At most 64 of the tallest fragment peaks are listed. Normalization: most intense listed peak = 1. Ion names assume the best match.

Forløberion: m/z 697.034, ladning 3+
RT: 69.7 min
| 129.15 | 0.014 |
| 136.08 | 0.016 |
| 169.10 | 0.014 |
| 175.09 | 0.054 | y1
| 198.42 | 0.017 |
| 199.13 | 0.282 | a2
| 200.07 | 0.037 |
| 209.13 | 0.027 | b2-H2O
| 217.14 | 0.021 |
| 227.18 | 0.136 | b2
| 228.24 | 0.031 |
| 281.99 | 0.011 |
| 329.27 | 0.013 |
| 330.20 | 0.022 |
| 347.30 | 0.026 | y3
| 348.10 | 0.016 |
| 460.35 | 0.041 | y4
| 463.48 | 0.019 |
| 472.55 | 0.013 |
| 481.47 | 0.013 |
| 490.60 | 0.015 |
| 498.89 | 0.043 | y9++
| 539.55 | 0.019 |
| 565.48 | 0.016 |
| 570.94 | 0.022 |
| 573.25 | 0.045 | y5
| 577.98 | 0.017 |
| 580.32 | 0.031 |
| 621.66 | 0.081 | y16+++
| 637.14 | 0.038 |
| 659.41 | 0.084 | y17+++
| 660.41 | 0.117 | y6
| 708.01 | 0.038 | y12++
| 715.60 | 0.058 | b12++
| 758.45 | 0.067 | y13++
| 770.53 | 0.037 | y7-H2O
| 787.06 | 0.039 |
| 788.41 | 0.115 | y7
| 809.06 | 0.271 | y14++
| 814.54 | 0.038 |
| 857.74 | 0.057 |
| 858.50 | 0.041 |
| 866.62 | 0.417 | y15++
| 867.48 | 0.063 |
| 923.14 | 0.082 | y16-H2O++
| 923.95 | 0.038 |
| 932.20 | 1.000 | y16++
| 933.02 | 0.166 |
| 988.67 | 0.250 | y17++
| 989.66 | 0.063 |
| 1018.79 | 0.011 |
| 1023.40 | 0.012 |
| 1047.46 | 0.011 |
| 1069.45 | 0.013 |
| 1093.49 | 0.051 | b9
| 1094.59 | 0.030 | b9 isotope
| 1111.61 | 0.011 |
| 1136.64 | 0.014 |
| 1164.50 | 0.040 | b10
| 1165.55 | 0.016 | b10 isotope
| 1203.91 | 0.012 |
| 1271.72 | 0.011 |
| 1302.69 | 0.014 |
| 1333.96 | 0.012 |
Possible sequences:
1) LLMDTTFRDAHQSLLATR [99%]
Monoisotopic mass: 2088.0786 Da
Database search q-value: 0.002
Observed mass: 2088.080 Da
Cleavage: one end was not made by the enzyme
Residues whose order the peaks leave open: F7-D9, A16-T17

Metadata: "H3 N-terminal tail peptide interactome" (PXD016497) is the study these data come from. This sample is of Xenopus laevis origin. Streptavidin beads carrying biotinylated H3.3 tail peptides incubated with interphase or mitotic egg extracts, washed, on-bead trypsin/LysC digestion, C18 StageTip desalting; RSLCnano nanoLC coupled to an Orbitrap Fusion Tribrid; Sequest HF search (Proteome Discoverer). Conditions of this sample: material: egg extract; extract: biotinylated H3.3 N-terminal tail peptide pull-down, streptavidin beads. Proteolytic enzyme: trypsin. Precursors were fragmented using HCD. Low-resolution MS/MS; allow 0.5 m/z on fragment masses.